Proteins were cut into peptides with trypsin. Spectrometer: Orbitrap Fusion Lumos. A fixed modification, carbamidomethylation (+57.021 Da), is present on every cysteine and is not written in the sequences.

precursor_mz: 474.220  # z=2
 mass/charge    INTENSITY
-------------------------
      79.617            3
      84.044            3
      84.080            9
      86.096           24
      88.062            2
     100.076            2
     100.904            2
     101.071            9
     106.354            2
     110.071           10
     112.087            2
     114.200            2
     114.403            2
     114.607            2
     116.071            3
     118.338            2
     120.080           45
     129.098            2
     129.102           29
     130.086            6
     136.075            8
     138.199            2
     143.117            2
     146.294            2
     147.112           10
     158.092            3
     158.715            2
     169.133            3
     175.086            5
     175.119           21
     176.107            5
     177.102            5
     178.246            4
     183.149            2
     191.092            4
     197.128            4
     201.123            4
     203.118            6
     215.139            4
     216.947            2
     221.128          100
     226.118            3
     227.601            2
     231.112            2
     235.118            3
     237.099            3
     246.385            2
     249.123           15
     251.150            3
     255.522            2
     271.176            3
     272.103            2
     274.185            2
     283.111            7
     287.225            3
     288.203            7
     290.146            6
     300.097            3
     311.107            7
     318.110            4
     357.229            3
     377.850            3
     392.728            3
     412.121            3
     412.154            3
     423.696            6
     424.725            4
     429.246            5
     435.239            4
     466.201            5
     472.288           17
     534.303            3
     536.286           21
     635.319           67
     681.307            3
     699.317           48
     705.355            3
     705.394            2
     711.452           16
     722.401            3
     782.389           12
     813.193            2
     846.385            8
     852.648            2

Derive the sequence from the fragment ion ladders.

The neutral mass is 946.425 Da for the 2+ precursor at m/z 474.220.

Start at 19.018 (water plus a proton) and follow the y series from the C-terminus:
y1 175.119: +156.101 = R
y2 288.203: +113.084 = L/I
y3 435.239: +147.036 = M(+15.99)
y4 536.286: +101.047 = T
y5 699.317: +163.031 = M(+31.99)
y6 846.385: +147.068 = F
Whole peptide (MH+) minus the last y ion: 101.05 = T

Stepping through the b ions from the N-terminus, beginning from a proton (1.007):
b2 249.123: +248.116 = a gap, perhaps F + T
b3 412.154: +163.031 = M(+31.99)

The matched peptide is TFM[+31.9898]TM[+15.9949]IR, calculated mass 946.425 Da. Caveat: nothing in these steps tells L from I.

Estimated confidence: probable, 90%
Annotated peaks: 86.096 is imm(L/I), 112.087 is imm(R-NH3), 120.080 is imm(F), 158.092 is y1-NH3, 175.119 is y1, 221.128 is a2, 231.112 is b2-H2O, 249.123 is b2, 271.176 is y2-NH3, 283.111 is internal-FM[+31.9898]-CO, 288.203 is y2, 311.107 is internal-FM[+31.9898], 412.121 is internal-M[+31.9898]TM[+15.9949], 412.154 is b3, 423.696 is y6++, 435.239 is y3, 472.288 is y4-CH4SO, 536.286 is y4, 635.319 is y5-CH4SO, 681.307 is y5-H2O, 699.317 is y5, 782.389 is y6-CH4SO, 846.385 is y6